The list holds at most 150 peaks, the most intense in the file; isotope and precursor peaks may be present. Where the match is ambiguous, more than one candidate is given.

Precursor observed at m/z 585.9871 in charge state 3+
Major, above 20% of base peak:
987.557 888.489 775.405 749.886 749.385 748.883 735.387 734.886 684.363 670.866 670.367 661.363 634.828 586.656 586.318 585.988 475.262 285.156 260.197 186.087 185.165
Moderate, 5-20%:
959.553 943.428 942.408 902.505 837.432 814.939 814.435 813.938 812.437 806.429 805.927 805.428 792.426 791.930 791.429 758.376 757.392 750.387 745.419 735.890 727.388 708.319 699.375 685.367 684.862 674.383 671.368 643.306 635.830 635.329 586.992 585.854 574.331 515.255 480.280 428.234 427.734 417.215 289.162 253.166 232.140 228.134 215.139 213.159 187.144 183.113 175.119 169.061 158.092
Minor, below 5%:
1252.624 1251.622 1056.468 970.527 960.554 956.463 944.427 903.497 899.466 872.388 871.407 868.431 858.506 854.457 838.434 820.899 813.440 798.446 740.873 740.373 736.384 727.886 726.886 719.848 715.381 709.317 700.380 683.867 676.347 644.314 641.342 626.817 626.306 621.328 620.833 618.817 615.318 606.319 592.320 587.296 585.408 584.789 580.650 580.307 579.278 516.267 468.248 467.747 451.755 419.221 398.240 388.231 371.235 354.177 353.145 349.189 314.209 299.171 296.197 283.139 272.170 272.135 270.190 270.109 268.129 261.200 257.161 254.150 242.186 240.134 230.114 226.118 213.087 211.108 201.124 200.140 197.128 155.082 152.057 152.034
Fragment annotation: 242.186: y2-18; 253.166: b2-17; 260.197: y2; 261.200: y2+i; 270.190: b2; 371.235: a3; 417.215: int PYGV; 419.221: b7-17(2+); 427.734: b7(2+); 428.234: b7(2+)+i; 451.755: y8(2+); 467.747: b8-17(2+); 468.248: b8-17(2+)+i; 516.267: b9-17(2+); 580.307: precursor-17(3+); 585.988: precursor(3+); 586.318: precursor(3+)+i; 586.656: precursor(3+)+2i; 586.992: precursor(3+)+3i; 606.319: b10(2+); 634.828: b11(2+); 635.329: b11(2+)+i; 635.830: b11(2+)+2i; 641.342: b5; 643.306: int PPYGVE; 644.314: int PPYGVE+i; 670.367: y12-18(2+); 670.866: y12-18(2+)+i; 671.368: y12-18(2+)+2i; 684.363: b12(2+); 684.862: b12(2+)+i; 685.367: b12(2+)+2i; 734.886: y13-18(2+); 735.387: y13-18(2+)+i; 735.890: y13-18(2+)+2i; 740.373: b13-17(2+); 740.873: b13-17(2+)+i; 748.883: b13(2+); 749.385: b13(2+)+i; 749.886: b13(2+)+2i; 750.387: b13(2+)+3i; 805.428: b14(2+); 805.927: b14(2+)+i; 806.429: b14(2+)+2i; 837.432: b7-17; 838.434: b7-17+i; 854.457: b7; 902.505: y8; 1251.622: b11-17; 1252.624: b11-17+i
Possible identities:
1. LRENQGRPPYGVELK: 99%
Mods: none; Formula: C77H126N24O23; Calculated mass: 1754.9428 Da; Precursor mass error: -1.9 ppm; Intensity explained: 51%; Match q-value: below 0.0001; Protein match: 3-methylmercaptopropionyl-CoA ligase (dmdB, Q5LRT0); Precursor neutral mass: 1754.939 Da
Likely also present: GQVINSVSVGGR [z=2] - 175.119: y1; 186.087: b2; 232.140: y2; 285.156: b3; 289.162: y3; 388.231: y4; 398.240: b4; 475.262: y5; 574.331: y6; 661.363: y7; 775.405: y8; 888.489: y9; 987.557: y10

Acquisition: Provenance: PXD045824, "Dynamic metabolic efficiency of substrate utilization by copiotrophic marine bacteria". Organisms in this study: Alteromonas macleodii and Ruegeria pomeroyi DSS-3. Recorded for this sample: strain: DSS-3; material: cells; medium: glucose + acetate. Protease used: trypsin. MS used: Orbitrap Fusion.